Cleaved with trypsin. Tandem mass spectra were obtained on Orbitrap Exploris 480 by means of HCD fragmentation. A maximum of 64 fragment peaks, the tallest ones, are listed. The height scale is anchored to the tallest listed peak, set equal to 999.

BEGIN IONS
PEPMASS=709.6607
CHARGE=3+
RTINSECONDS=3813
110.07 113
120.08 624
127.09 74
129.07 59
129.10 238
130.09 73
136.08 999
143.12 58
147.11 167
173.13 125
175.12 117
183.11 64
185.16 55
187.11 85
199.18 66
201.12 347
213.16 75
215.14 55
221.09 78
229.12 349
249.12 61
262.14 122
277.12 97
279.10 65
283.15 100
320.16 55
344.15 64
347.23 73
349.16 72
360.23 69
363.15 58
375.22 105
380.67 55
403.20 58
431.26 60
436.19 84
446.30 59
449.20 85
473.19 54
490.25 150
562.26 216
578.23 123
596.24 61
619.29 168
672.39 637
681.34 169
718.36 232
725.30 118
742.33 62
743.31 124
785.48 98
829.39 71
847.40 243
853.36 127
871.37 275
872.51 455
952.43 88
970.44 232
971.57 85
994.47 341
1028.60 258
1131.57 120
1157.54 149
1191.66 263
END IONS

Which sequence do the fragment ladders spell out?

For precursor m/z 709.6607 and charge 3+: neutral mass 2125.960 Da.

y fragments, read from the C-terminus, starting with one water and one proton (19.018):
y1 147.11: +128.09 = K
y2 262.14: +115.03 = D
y3 375.22: +113.08 = L/I
y4 490.25: +115.03 = D
y5 619.29: +129.04 = E
y6 718.36: +99.07 = V
y7 847.40: +129.04 = E
y8 994.47: +147.07 = F
y9 1157.54: +163.07 = Y
What is left from the last y ion to MH+: 969.43 = unidentified residues

b fragments, read from the N-terminus, starting with one proton (1.007):
b? 596.24: +595.23 = unidentified residues
b? 743.31: +147.07 = F
b? 871.37: +128.06 = Q
b? 970.44: +99.07 = V

Reading, N- to C-terminus: <gap 595.23>FQVYFEVEDLDK (unresolved stretches are given as masses). Any L could be I.

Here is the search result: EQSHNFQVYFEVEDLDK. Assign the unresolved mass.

EQSHN accounts for the 595.23 gap (calc. 595.235).
Total: 2125.959 Da calculated, 2125.960 Da from the precursor.

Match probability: 99%
What each peak is: 147.11 (y1), 262.14 (y2), 375.22 (y3), 490.25 (y4), 619.29 (y5), 718.36 (y6), 847.40 (y7), 994.47 (y8), 1157.54 (y9), 596.24 (b5), 743.31 (b6), 871.37 (b7), 436.19 (b7^2), 970.44 (b8), 129.10 (y1-18), 130.09 (y1-17), 829.39 (y7-18), 578.23 (b5-18), 725.30 (b6-18), 363.15 (b6-18^2), 853.36 (b7-18), 952.43 (b8-18), 201.12 (int. EV-28), 229.12 (int. EV), 249.12 (int. FE-28), 277.12 (int. FE), 344.15 (int. VED), 473.19 (int. EVED), 110.07 (immonium H), 120.08 (immonium F), 136.08 (immonium Y)